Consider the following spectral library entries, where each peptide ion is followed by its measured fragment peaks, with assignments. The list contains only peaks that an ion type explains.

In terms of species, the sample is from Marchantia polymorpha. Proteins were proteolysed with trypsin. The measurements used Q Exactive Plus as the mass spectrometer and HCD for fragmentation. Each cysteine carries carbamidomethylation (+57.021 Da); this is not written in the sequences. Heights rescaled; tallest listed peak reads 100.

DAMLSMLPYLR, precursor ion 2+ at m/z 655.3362
104.05 ... 68 [M immonium]
136.07 ... 17 [Y immonium]
159.08 ... 9 [a2]
175.12 ... 17 [y1]
187.07 ... 36 [b2]
201.12 ... 10 [int. LS]
271.18 ... 5 [y2-NH3]
318.11 ... 45 [b3]
531.29 ... 9 [y4-NH3]
548.32 ... 54 [y4]
661.40 ... 21 [y5]
792.44 ... 30 [y6]
879.47 ... 100 [y7]
992.55 ... 45 [y8]
Confidence: very strong

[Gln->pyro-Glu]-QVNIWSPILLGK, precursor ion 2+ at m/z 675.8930
101.07 ... 3 [Q immonium]
129.10 ... 9 [y1-H2O]
147.11 ... 8 [y1]
159.09 ... 9 [W immonium]
183.11 ... 19 [a2]
183.15 ... 7 [int. PI-CO]
186.12 ... 4 [y2-H2O]
204.13 ... 23 [y2]
211.11 ... 24 [b2]
211.14 ... 8 [int. PI]
297.15 ... 5 [a3]
298.17 ... 7 [int. SPI]
317.22 ... 17 [y3]
324.23 ... 11 [int. PIL]
325.15 ... 100 [b3]
410.24 ... 50 [a4]
411.25 ... 11 [int. SPIL]
430.30 ... 17 [y4]
437.31 ... 4 [int. PILL]
438.23 ... 29 [b4]
607.28 ... 6 [b5-NH3]
624.31 ... 18 [b5]
640.43 ... 38 [y6]
727.46 ... 50 [y7]
913.54 ... 73 [y8]
Confidence: very strong

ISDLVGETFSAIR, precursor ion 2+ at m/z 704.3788
102.05 ... 3 [E immonium]
120.08 ... 14 [F immonium]
173.13 ... 8 [a2]
175.12 ... 18 [y1]
183.11 ... 6 [b2-H2O]
185.16 ... 7 [int. LV-CO]
201.12 ... 18 [b2]
213.16 ... 6 [int. LV]
229.12 ... 9 [int. DL]
249.12 ... 3 [int. TF]
286.14 ... 2 [int. VGE]
288.20 ... 3 [y2]
298.14 ... 12 [b3-H2O]
316.15 ... 58 [b3]
328.19 ... 3 [int. DLV]
401.24 ... 16 [a4]
415.22 ... 18 [int. SDLV]
429.23 ... 12 [b4]
446.27 ... 3 [y4]
593.34 ... 5 [y5]
694.39 ... 14 [y6]
823.42 ... 7 [y7]
862.43 ... 5 [y8-H2O]
880.45 ... 100 [y8]
979.52 ... 54 [y9]
1092.59 ... 4 [y10]
Confidence: very strong

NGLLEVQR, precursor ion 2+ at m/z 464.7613
101.07 ... 3 [Q immonium]
102.06 ... 8 [E immonium]
112.09 ... 3 [R-NH3 immonium]
144.08 ... 12 [a2]
158.09 ... 5 [y1-NH3]
172.07 ... 48 [b2]
175.12 ... 52 [y1]
257.16 ... 8 [a3]
267.14 ... 5 [b3-H2O]
268.13 ... 10 [b3-NH3]
285.16 ... 42 [b3]
286.15 ... 9 [y2-NH3]
303.18 ... 6 [y2]
322.69 ... 3 [y5++]
357.18 ... 3 [int. EVQ]
381.22 ... 3 [b4-NH3]
385.22 ... 3 [y3-NH3]
402.24 ... 30 [y3]
455.76 ... 4 [p-H2O++]
513.28 ... 7 [y4-H2O]
531.29 ... 63 [y4]
644.37 ... 100 [y5]
757.45 ... 15 [y6]
814.48 ... 13 [y7]
Confidence: strong